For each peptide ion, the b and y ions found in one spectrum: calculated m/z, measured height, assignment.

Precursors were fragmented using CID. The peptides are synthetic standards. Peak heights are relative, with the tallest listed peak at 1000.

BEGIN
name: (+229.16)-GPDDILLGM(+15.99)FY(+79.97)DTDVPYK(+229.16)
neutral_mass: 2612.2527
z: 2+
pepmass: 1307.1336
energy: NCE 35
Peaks
376.276; 100 (y1)
499.271; 210 (b3)
539.339; 80 (y2)
614.298; 410 (b4)
636.392; 1000 (y3)
727.382; 180 (b5)
728.834; 100 (y9++)
735.460; 670 (y4)
830.862; 30 (y11++)
840.466; 300 (b6)
850.487; 100 (y5)
887.404; 130 (y12++)
943.946; 40 (y13++)
951.535; 400 (y6)
953.551; 520 (b7)
1000.488; 60 (y14++)
1010.572; 170 (b8)
1058.002; 70 (y15++)
1066.562; 80 (y7)
1115.515; 70 (y16++)
1157.607; 200 (b9)
1164.041; 160 (y17++)
1309.591; 10 (y8)
1456.660; 80 (y9)
1547.705; 70 (b11)
1603.695; 70 (y10)
1660.717; 210 (y11)
1662.732; 210 (b12)
1763.780; 50 (b13)
1773.801; 130 (y12)
1878.807; 310 (b14)
1886.885; 90 (y13)
1977.875; 450 (b15)
1999.969; 110 (y14)
END

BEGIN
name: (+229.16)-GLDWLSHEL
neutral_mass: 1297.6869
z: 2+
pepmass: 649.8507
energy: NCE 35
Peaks
243.121; 20 (y4++)
398.203; 60 (y3)
485.235; 60 (y4)
506.759; 10 (y8++)
515.303; 180 (b3)
519.782; 150 (b7++)
584.303; 1000 (b8++)
598.320; 10 (y5)
701.382; 30 (b4)
784.399; 90 (y6)
814.466; 140 (b5)
901.498; 160 (b6)
1012.510; 10 (y8)
1038.557; 30 (b7)
END

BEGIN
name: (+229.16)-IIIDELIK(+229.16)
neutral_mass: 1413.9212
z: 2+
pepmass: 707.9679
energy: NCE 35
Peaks
343.254; 800 (b1)
376.276; 730 (y1)
423.760; 10 (y5++)
456.338; 490 (b2)
489.360; 360 (y2)
536.844; 10 (y7++)
569.422; 280 (b3)
602.444; 360 (y3)
684.449; 1000 (b4)
731.486; 800 (y4)
813.492; 320 (b5)
846.513; 490 (y5)
926.576; 380 (b6)
959.597; 520 (y6)
1039.660; 320 (b7)
1072.682; 850 (y7)
END

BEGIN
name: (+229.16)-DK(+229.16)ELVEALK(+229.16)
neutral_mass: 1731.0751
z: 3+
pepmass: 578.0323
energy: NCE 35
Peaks
345.197; 120 (b1)
351.731; 30 (b2++)
376.276; 230 (y1)
416.252; 440 (b3++)
472.794; 470 (b4++)
489.360; 200 (y2)
522.329; 630 (b5++)
560.397; 310 (y3)
586.850; 450 (b6++)
622.369; 510 (b7++)
678.911; 170 (b8++)
689.440; 380 (y4)
694.450; 400 (y8++)
788.508; 1000 (y5)
831.498; 20 (b3)
901.592; 80 (y6)
944.582; 30 (b4)
1030.635; 20 (y7)
1043.650; 20 (b5)
1172.693; 20 (b6)
1243.730; 10 (b7)
1356.814; 10 (b8)
END

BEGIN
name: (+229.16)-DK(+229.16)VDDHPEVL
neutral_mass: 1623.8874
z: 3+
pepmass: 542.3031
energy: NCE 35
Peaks
231.170; 11 (y2)
345.197; 11 (b1)
457.266; 152 (y4)
458.779; 206 (b4++)
516.292; 196 (b5++)
584.822; 1000 (b6++)
640.856; 11 (y9++)
697.869; 76 (b8++)
709.352; 33 (y6)
747.404; 22 (b9++)
END

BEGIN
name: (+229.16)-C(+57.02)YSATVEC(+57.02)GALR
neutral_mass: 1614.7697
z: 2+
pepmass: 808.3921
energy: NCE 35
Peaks
288.203; 94 (y2)
353.171; 19 (y6++)
359.240; 57 (y3)
390.201; 585 (b1)
416.262; 113 (y4)
488.748; 38 (y9++)
553.264; 415 (b2)
576.292; 1000 (y5)
613.795; 38 (y11++)
640.296; 415 (b3)
705.335; 302 (y6)
711.333; 472 (b4)
812.381; 245 (b5)
905.451; 509 (y8)
911.449; 472 (b6)
976.488; 358 (y9)
1040.492; 943 (b7)
1063.520; 773 (y10)
1200.523; 189 (b8)
1226.583; 830 (y11)
1257.544; 226 (b9)
1328.581; 283 (b10)
1441.665; 396 (b11)
END

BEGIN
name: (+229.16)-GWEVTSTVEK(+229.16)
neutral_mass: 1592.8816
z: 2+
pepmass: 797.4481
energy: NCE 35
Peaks
287.192; 120 (b1)
376.276; 490 (y1)
473.271; 220 (b2)
505.318; 410 (y2)
602.314; 1000 (b3)
604.387; 240 (y3)
701.382; 570 (b4)
705.434; 260 (y4)
802.430; 100 (b5)
889.462; 160 (b6)
893.514; 810 (y6)
990.509; 150 (b7)
992.583; 580 (y7)
1089.578; 190 (b8)
1121.625; 320 (y8)
1218.620; 360 (b9)
1307.704; 120 (y9)
END

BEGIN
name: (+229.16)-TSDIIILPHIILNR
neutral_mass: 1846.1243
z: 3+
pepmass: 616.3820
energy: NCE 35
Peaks
289.162; 20 (y2)
383.240; 210 (y6++)
402.246; 70 (y3)
418.250; 10 (b2)
431.767; 730 (y7++)
488.309; 130 (y8++)
515.330; 250 (y4)
533.277; 140 (b3)
544.851; 50 (y9++)
601.393; 80 (y10++)
610.366; 10 (b9++)
628.414; 280 (y5)
646.361; 250 (b4)
657.935; 90 (y11++)
666.908; 120 (b10++)
723.450; 70 (b11++)
758.964; 40 (y13++)
759.445; 620 (b5)
765.473; 120 (y6)
779.992; 20 (b12++)
837.014; 40 (b13++)
862.526; 1000 (y7)
872.529; 480 (b6)
975.610; 90 (y8)
985.613; 390 (b7)
1088.694; 40 (y9)
END

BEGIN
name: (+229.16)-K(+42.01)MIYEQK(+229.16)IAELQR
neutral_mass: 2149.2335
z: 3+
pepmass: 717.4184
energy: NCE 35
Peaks
303.178; 20 (y2)
308.674; 10 (y5++)
322.704; 10 (b3++)
400.276; 230 (b1)
416.262; 240 (y3)
468.757; 10 (b5++)
531.316; 180 (b2)
532.786; 50 (b6++)
543.845; 90 (y7++)
545.304; 90 (y4)
607.875; 410 (y8++)
616.341; 250 (y5)
644.400; 240 (b3)
672.396; 130 (y9++)
711.415; 40 (b7++)
729.425; 120 (y6)
753.927; 290 (y10++)
767.957; 360 (b8++)
803.476; 430 (b9++)
807.464; 120 (b4)
810.470; 220 (y11++)
867.997; 1000 (b10++)
875.990; 550 (y12++)
924.539; 300 (b11++)
936.506; 190 (b5)
988.568; 690 (b12++)
1064.565; 50 (b6)
1086.683; 40 (y7)
1214.742; 30 (y8)
1343.784; 10 (y9)
1506.848; 20 (y10)
END

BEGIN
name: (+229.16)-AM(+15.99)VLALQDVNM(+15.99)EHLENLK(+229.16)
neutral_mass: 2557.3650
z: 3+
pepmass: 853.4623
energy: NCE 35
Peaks
376.276; 500 (y1)
489.360; 333 (y2)
491.798; 333 (y6++)
603.403; 667 (y3)
660.395; 167 (b4)
686.858; 333 (y9++)
731.432; 500 (b5)
732.445; 1000 (y4)
736.392; 500 (y10++)
793.906; 333 (y11++)
845.529; 667 (y5)
857.429; 167 (b13++)
913.971; 667 (b14++)
972.575; 167 (b7)
978.492; 333 (b15++)
982.588; 333 (y6)
1035.514; 333 (b16++)
1087.602; 500 (b8)
1092.056; 667 (b17++)
1111.631; 167 (y7)
1186.670; 167 (b9)
END

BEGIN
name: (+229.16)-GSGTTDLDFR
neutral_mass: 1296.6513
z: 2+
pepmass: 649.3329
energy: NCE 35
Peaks
287.192; 20 (b1)
322.187; 750 (y2)
532.293; 20 (b4)
550.298; 180 (y4)
633.341; 10 (b5)
748.367; 330 (b6)
861.452; 30 (b7)
976.478; 1000 (b8)
1123.547; 30 (b9)
END

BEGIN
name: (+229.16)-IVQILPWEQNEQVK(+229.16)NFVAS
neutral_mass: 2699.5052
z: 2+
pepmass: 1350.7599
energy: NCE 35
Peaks
442.323; 140 (b2)
570.381; 590 (b3)
682.872; 50 (y10++)
683.465; 710 (b4)
796.549; 1000 (b5)
893.602; 30 (b6)
894.525; 180 (y6)
952.989; 20 (y14++)
993.593; 70 (y7)
1079.682; 60 (b7)
1082.630; 120 (b14++)
1121.652; 90 (y8)
1139.652; 150 (b15++)
1208.724; 120 (b8)
1213.186; 250 (b16++)
1250.694; 60 (y9)
1262.720; 270 (b17++)
1298.239; 170 (b18++)
1364.737; 70 (y10)
1450.826; 40 (b10)
1492.796; 100 (y11)
1579.868; 70 (b11)
1621.838; 90 (y12)
1707.927; 70 (b12)
1806.995; 90 (b13)
1807.918; 110 (y13)
1904.970; 960 (y14)
END